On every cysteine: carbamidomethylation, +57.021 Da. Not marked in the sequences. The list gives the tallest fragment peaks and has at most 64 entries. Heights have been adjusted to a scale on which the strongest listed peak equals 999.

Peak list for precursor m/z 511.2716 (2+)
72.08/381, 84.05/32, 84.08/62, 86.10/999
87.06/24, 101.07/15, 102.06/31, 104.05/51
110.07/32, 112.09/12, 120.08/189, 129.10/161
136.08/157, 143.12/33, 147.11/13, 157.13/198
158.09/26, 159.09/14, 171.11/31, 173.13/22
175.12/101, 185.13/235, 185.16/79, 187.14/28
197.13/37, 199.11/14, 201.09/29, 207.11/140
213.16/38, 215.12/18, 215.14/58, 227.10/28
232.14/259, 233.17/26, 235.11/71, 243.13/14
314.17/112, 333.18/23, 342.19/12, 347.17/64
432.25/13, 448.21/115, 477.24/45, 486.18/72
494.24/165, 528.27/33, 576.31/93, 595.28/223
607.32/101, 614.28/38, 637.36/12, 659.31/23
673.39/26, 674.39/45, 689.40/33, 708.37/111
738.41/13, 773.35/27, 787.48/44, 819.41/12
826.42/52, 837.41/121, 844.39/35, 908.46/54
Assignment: LAEIFGSER, 99%
Modified residues: none | Chemical formula: C45H72N12O15 | Calculated monoisotopic mass: 1020.5240 Da | Mass error: +4.5 ppm | Explained intensity: 50% | Backbone bonds with an ion: 6 of 8 | Observed mass: 1020.529 Da | Order not fixed by the main ion series: G6-E8
Fragment assignments: {"imm E-18": 84.05, "imm L/I": 86.10, "imm E": 102.06, "imm R-17": 112.09, "imm F": 120.08, "a2": 157.13, "y1-17": 158.09, "y1": 175.12, "b2": 185.13, "int. AE": 201.09, "int. EI-28": 215.14, "int. EI": 243.13, "b3": 314.17, "y4": 448.21, "y5": 595.28, "y6": 708.37, "y7-18": 819.41, "y7": 837.41, "y8": 908.46}

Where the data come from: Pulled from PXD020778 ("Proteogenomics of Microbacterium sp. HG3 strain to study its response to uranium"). Source organism: Microbacterium sp. Experimental condition: strain: HG3. Digest: trypsin. Measured on Q Exactive HF.